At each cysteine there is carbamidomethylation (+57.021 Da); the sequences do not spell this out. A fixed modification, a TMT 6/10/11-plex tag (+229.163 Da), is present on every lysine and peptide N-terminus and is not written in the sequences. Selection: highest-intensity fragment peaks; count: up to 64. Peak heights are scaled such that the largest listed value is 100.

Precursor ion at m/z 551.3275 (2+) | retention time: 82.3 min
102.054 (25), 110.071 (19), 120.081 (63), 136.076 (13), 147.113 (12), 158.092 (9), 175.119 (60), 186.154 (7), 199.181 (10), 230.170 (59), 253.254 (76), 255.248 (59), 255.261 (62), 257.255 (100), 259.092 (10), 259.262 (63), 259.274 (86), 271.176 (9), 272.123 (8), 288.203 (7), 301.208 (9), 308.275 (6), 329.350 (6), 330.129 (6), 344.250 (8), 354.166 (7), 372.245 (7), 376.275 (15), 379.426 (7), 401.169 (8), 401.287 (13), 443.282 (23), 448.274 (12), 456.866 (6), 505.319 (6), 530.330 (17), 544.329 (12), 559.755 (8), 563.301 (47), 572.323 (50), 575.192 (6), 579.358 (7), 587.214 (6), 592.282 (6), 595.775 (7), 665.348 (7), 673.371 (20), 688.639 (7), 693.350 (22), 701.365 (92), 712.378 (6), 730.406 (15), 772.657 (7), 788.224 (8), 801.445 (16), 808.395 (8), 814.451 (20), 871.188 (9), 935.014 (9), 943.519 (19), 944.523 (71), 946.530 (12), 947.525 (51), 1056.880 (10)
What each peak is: 175.119 is y1 | 288.203 is y2 | 401.287 is y3 | 530.330 is y4 | 730.406 is y6 | 801.445 is y7 | 301.208 is b1 | 372.245 is b2 | 443.282 is b3 | 572.323 is b4 | 701.365 is b5 | 814.451 is b6 | 158.092 is y1-17 | 271.176 is y2-17 | 344.250 is a2 | 544.329 is a4 | 673.371 is a5 | 272.123 is internal AAE | 330.129 is internal AEE | 401.169 is internal AAEE | 102.054 is E immonium | 230.170 is cleaved tag
Candidate: AAAEELIR
Reliability: 99%
Competing matches: -
PTMs: only the fixed ones
Chemical formula: C45[13C]4H85N12[15N]O15
Precursor error: +1.1 ppm
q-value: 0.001
Order taken from the database: none

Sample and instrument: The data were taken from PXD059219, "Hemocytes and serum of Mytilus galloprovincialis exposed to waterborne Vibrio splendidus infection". The sample was taken from Mytilus galloprovincialis. Experimental condition: run type: fraction series; material: hemocytes; tmt mix: 5 control and 5 Vibrio splendidus infected pools; fraction: high pH fraction 3. The proteins had been digested by trypsin. Recorded on LTQ Orbitrap Elite.